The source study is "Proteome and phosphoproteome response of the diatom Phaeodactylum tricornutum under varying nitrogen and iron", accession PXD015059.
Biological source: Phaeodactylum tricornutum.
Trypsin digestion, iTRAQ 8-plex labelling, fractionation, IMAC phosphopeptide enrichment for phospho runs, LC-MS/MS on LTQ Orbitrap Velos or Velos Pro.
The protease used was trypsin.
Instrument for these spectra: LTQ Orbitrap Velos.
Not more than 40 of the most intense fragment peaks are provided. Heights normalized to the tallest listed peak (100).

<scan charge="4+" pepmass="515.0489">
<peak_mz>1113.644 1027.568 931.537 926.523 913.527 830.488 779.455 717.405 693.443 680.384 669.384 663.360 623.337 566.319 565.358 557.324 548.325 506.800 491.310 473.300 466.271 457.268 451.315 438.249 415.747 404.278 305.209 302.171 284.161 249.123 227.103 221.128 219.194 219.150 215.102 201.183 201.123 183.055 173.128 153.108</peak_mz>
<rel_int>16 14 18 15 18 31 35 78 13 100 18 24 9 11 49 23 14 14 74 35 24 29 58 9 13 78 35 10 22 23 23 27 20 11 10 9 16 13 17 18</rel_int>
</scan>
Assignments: 451.315 y(1), 565.358 y(2), 680.384 y(3), 779.455 y(4), 926.523 y(5), 1027.568 y(6), 404.278 b(1), 491.310 b(2), 717.405 b(4), 830.488 b(5), 931.537 b(6), 663.360 y(3)-17, 473.300 b(2)-18, 913.527 b(6)-18, 1113.644 b(8)-18, 173.128 int. TV-28, 201.123 int. TV, 215.102 int. VD, 221.128 int. TF-28, 227.103 int. PE, 249.123 int. TF, 284.161 int. TVT-18, 302.171 int. TVT, 305.209 cleaved tag
Top hit: [+304.2054]-VSPEITVTFVDNK[+304.2054] (very strong)
Monoisotopic mass: 2056.1666 Da
Precursor mass error: -0.0 ppm
Explained intensity: 77%
Protein: Uncharacterized protein (PTTT1_LOCUS21, A0A8J9RY30)
Residues: 109-121
Measured neutral mass: 2056.166 Da
Residues whose order the peaks leave open: P3-E4